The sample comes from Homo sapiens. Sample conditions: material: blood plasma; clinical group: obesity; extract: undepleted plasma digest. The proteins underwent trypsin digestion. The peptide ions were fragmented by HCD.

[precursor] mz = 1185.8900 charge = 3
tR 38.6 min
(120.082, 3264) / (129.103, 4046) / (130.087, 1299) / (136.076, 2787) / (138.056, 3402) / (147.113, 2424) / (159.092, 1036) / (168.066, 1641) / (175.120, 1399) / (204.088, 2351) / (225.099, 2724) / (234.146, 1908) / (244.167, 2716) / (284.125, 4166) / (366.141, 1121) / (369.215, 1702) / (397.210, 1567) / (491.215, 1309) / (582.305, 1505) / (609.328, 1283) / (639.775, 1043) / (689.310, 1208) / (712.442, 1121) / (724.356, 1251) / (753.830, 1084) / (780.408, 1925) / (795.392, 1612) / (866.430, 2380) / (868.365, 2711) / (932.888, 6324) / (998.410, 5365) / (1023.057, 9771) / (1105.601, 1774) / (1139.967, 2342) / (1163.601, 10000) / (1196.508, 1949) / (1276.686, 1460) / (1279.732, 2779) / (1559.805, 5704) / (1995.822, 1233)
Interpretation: PLLEKSHC(+57.02)IAEVEN(+0.98)DEMPADLPSLAADFVESK
Confidence: 55%
Could also be: PLLEKSHC(+57.02)IAEVENDEMPADLPSLAADFVESK selected as M+1 (prob. 35%)
Identified fragments under the best match: 120.082 = imm. F, 129.103 = y1-H2O, 130.087 = y1-NH3, 147.113 = y1, 234.146 = y2, 284.125 = int. PAD, 369.215 = int. PSLA, 397.210 = int. PADL, 491.215 = int. DFVE, 582.305 = y11++, 609.328 = y5, 724.356 = y6, 780.408 = y15++, 795.392 = y7, 866.430 = y8, 1163.601 = y11, 1276.686 = y12, 1559.805 = y15